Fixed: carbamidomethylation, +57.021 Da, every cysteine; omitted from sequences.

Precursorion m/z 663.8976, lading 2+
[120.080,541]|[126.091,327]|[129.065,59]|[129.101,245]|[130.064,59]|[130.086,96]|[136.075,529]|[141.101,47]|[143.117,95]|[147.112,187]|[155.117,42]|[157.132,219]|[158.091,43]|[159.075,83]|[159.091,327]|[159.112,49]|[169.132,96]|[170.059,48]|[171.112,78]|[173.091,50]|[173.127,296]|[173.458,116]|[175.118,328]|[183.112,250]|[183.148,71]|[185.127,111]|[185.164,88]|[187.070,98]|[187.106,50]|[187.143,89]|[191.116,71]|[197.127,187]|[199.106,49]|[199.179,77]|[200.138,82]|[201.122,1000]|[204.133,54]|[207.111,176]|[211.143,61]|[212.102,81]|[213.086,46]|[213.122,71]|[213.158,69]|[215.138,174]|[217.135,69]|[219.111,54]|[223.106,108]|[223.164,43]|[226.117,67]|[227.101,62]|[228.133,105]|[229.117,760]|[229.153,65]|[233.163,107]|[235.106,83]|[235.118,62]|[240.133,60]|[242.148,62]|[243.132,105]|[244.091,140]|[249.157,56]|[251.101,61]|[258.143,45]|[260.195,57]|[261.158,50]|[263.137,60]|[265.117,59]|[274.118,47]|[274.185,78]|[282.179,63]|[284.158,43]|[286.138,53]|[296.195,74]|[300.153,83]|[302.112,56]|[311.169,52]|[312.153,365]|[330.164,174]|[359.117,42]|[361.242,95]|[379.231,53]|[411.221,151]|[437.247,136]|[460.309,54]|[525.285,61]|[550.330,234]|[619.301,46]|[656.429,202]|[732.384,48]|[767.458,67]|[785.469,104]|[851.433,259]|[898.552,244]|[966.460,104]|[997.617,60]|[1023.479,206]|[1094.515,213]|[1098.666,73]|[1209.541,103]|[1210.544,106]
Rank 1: DITVIEPVVTIK, probability 99%
Modified residues: none | Formula: C61H107N13O19 | Calculated monoisotopic mass: 1325.7806 Da | Error: +0.0 ppm | Share of listed intensity explained: 31%
Interpreted peaks:
147.112,y1+
260.195,y2+
361.242,y3+
460.309,y4+
656.429,y6+
785.469,y7+
898.552,y8+
997.617,y9+
1098.666,y10+
229.117,b2+
330.164,b3+
129.101,y1-H2O+
130.086,y1-NH3+
767.458,y7-H2O+
312.153,b3-H2O+
411.221,b4-H2O+
201.122,a2+
296.195,int. PVV

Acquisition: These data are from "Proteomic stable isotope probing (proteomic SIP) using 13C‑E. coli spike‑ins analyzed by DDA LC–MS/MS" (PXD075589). Fecal and culture pellets lysed in SDS/DTT with sonication, TCA/acetone precipitation, urea resolubilisation, iodoacetamide alkylation, FASP trypsin digestion, desalting; spike-in mixes analysed by nanoLC-MS/MS (XSelect CSH C18) on Orbitrap Fusion in DDA mode. Sample conditions: organism: mouse gut microbiome with Escherichia coli spike-in; material: feces peptides spiked with E. coli peptides; treatment: 13C-labeled E. coli peptide spike-in; dose: 50 atom% 13C. Cleaved with trypsin. For these measurements the instrument was Orbitrap Fusion and fragmentation was done by HCD.